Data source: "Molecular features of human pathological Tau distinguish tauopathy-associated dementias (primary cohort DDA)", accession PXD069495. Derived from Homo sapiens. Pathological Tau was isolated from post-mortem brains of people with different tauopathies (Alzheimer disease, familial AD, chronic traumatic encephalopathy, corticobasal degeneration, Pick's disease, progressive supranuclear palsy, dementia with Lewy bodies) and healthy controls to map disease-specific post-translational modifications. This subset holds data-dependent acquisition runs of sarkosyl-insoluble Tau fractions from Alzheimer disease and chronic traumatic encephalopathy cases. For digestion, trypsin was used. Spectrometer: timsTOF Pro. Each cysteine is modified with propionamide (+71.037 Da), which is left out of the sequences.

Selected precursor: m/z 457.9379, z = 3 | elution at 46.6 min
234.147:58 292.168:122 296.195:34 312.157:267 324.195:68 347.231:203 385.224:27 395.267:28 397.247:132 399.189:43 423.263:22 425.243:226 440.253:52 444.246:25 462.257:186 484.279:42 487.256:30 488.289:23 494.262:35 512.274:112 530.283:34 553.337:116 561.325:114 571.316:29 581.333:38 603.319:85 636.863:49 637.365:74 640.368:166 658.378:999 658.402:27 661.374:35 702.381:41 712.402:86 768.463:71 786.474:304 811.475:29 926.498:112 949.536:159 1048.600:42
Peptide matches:
- VQ(-nh3)IVYKPVDLSK 0.75
Peak annotations: {"y_2": 234.147, "int(YK)": 292.168, "a_3": 296.195, "int(PVD)": 312.157, "b_3": 324.195, "y_3": 347.231, "y_7-NH3²⁺": 385.224, "a_4": 395.267, "b_4": 423.263, "int(PVDL)": 425.243, "int(KPVD)": 440.253, "y_4-H2O": 444.246, "y_4": 462.257, "int(Q(-nh3)IVY)": 487.256, "int(VYKP)": 488.289, "int(PVDLS)": 512.274, "y_5": 561.325, "y_11²⁺": 636.863, "y_11²⁺ 13C": 637.365, "y_6-H2O": 640.368, "y_6": 658.378, "y_7-H2O": 768.463, "y_7": 786.474, "b_7": 811.475, "y_8": 949.536, "y_9": 1048.600}